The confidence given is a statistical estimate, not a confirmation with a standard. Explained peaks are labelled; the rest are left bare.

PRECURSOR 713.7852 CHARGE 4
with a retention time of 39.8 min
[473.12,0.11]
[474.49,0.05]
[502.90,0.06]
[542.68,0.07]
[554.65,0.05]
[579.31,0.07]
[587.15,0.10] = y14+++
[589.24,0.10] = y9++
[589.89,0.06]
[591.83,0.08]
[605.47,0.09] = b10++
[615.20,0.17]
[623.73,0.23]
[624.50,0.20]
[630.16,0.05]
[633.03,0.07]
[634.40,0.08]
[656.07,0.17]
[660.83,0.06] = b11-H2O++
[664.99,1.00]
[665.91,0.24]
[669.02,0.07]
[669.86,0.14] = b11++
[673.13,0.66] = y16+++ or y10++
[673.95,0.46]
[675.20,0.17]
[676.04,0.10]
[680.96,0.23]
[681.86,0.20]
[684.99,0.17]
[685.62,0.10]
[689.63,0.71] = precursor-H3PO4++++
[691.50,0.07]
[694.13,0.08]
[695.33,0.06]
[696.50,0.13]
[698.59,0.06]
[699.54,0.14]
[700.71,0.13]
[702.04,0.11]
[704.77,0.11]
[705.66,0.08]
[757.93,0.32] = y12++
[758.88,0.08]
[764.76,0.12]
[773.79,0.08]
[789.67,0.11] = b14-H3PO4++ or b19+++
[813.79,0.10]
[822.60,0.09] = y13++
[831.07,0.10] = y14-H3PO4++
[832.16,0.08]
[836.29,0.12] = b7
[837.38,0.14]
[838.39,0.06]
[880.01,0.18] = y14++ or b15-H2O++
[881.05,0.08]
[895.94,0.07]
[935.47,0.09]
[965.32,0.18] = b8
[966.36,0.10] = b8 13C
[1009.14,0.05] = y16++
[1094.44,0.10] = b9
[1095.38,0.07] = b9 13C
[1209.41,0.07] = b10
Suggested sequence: [Gln->pyro-Glu]-QSHQNEEEEDEAVS[Phospho]TEHWHQSPR
Confidence: medium, 80%
Other candidates: [Gln->pyro-Glu]-QSHQNEEEEDEAVSTEHWHQS[Phospho]PR (very low, 10%); [Gln->pyro-Glu]-QSHQNEEEEDEAVST[Phospho]EHWHQSPR (very low, 10%)
Protein match: Histidine-rich calcium-binding protein (Hrc, Q9WVE4); Neutral mass: 2851.112 Da

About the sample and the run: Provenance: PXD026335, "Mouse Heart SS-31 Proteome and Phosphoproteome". The analysed material came from Mus musculus. Sample details: material: heart; extract: phosphopeptide enrichment (Fe-IMAC); method: LTQ Orbitrap Velos, CID ion trap MS/MS. Enzymatic digestion was performed using trypsin. Tandem mass spectra were obtained by CID. Fragment m/z values are accurate only to about 0.5.